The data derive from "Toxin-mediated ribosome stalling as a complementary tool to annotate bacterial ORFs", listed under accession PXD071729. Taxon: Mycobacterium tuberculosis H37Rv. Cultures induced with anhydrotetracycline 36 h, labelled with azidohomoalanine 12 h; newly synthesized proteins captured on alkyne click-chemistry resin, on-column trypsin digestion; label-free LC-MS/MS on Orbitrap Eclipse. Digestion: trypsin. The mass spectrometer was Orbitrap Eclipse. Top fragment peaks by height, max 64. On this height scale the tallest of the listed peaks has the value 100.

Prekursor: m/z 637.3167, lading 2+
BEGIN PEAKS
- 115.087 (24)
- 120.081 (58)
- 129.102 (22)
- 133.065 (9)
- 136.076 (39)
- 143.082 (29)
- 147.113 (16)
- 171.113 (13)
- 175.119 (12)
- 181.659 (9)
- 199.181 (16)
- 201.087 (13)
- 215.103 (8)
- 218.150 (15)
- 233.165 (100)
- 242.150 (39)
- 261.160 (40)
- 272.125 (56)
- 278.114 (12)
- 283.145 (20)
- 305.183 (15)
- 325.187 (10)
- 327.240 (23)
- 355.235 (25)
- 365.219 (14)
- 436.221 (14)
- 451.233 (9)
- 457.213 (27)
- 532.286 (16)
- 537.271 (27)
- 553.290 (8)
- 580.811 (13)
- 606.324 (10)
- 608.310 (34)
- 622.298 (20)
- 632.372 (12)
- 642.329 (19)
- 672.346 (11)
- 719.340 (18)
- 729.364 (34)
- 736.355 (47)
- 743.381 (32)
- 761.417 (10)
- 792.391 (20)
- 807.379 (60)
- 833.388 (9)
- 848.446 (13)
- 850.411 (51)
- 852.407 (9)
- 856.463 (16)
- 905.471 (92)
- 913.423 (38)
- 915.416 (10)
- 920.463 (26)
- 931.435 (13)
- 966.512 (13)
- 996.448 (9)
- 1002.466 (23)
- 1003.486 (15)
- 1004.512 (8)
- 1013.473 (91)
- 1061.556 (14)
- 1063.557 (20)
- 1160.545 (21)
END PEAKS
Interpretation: IFYNQATMSAK (very high)
Chemical formula: C57H88N14O17S; Calculated monoisotopic mass: 1272.6173 Da; Precursor error: +1.2 ppm; Protein match: Biotin-dependent 3-methylcrotonyl-coenzyme A carboxylase beta1 subunit (accD1, I6YDK7); Organism: Mycobacterium tuberculosis; Order not fixed by the main ion series: N4-Q5
Fragment matches: 120.08 imm. F, 129.10 y1-H2O, 136.08 imm. Y, 147.11 y1, 218.15 y2, 233.17 a2, 261.16 b2, 305.18 y3, 436.22 y4, 537.27 y5, 608.31 y6, 833.39 y8-NH3, 850.41 y8, 996.45 y9-NH3, 1013.47 y9, 1160.55 y10